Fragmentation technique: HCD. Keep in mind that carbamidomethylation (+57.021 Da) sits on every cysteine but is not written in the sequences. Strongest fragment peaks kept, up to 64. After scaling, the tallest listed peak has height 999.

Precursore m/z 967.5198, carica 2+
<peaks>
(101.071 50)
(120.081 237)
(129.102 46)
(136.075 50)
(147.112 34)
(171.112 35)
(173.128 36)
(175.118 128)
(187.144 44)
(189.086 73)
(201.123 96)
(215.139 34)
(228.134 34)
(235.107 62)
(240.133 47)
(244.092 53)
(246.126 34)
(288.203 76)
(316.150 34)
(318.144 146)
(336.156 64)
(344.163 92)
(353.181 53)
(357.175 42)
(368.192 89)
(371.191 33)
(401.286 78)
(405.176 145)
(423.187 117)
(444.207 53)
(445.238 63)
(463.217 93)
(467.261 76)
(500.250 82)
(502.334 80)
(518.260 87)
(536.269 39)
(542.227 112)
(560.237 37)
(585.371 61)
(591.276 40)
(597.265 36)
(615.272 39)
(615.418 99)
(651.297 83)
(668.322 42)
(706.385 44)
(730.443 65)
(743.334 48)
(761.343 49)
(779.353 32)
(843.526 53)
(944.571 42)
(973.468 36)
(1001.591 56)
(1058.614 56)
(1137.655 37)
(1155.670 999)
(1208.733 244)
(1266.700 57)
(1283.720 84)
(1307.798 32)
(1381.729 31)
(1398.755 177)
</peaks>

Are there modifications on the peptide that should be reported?
No, nothing to report.

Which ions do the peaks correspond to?
175.12 [y_1] | 288.20 [y_2] | 401.29 [y_3] | 502.33 [y_4] | 615.42 [y_5] | 730.44 [y_6] | 843.53 [y_7] | 944.57 [y_8] | 1001.59 [y_9] | 1058.61 [y_10] | 1155.67 [y_11] | 1283.72 [y_12] | 1398.76 [y_13] | 189.09 [b_2] | 336.16 [b_3] | 423.19 [b_4] | 536.27 [b_5] | 651.30 [b_6] | 779.35 [b_7] | 1137.66 [y_11-H2O] | 1266.70 [y_12-NH3] | 1381.73 [y_13-NH3] | 318.14 [b_3-H2O] | 405.18 [b_4-H2O] | 518.26 [b_5-H2O] | 761.34 [b_7-H2O] | 173.13 [int. SL-CO] | 187.14 [int. TL-CO] | 201.12 [int. SL] | 215.14 [int. TL] | 235.11 [int. FS] | 244.09 [int. DQ] | 316.15 [int. SLD] | 357.18 [int. LDQ] | 444.21 [int. SLDQ] | 463.22 [int. FSLD] | 101.07 [imm Q] | 120.08 [imm F]

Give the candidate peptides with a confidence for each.
STFSLDQPGGTLDLTLIR
Confidence: strong, 90%
Other candidates: -

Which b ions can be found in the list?
b2, b3, b4, b5, b6 and b7.